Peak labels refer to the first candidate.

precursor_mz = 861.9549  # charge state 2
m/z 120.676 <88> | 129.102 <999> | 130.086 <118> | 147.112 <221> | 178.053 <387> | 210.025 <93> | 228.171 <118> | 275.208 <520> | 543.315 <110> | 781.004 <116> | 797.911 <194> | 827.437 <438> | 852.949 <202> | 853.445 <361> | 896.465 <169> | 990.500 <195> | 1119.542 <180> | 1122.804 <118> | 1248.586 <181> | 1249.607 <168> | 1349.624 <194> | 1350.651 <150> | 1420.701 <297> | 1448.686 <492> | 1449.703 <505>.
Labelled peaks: 147.112 y1 +K | 275.208 y2 +K | 896.465 y7 | 827.437 b8 | 990.500 b9 +Y | 1119.542 b10 +E | 1248.586 b11 +E | 1349.624 b12 +T | 1448.686 b13 +V | 129.102 y1-18 | 130.086 y1-17 | 1449.703 y13-18 | 1420.701 a13 | 852.949 prec-18^2 | 853.445 prec-17^2 | 228.171 internal-VK
Proposed peptide: VRQASVADYEETVKK
Estimated confidence: 99%
Mods: none; Mass error: +0.3 ppm; Intensity explained: 78%; Cleavages seen: 7 of 14; Protein match: Alpha-aminoadipic semialdehyde dehydrogenase (ALDH7A1, P49419); Organism: Homo sapiens; Order taken from the database: V1-D8

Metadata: The study's record names Homo sapiens and Mus musculus. Enzymatic digestion was performed using trypsin. The instrument in this experiment was Q Exactive.